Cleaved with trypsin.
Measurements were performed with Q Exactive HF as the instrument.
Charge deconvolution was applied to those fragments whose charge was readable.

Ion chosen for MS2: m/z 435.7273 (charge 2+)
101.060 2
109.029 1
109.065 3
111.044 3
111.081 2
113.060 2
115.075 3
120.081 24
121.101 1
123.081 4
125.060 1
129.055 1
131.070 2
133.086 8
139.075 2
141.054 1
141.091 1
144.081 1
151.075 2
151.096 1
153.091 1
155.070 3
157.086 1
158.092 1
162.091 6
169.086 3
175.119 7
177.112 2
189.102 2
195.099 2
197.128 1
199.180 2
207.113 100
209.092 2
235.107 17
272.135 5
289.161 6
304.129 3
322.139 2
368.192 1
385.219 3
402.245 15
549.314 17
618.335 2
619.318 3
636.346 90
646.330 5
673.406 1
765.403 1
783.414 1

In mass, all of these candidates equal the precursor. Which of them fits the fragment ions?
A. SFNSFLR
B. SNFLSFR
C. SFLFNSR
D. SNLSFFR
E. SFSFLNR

The answer is E. Matching b and y ions: 4 for A, 2 for B, 4 for C, 2 for D and 8 for E.

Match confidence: 99%
Fragment assignments:
120.081	immonium F
158.092	y1-NH3
175.119	y1
207.113	a2
235.107	b2
272.135	y2-NH3
289.161	y2
304.129	b3-H2O
322.139	b3
385.219	y3-NH3
402.245	y3
549.314	y4
618.335	y5-H2O
619.318	y5-NH3
636.346	y5
765.403	y6-H2O
783.414	y6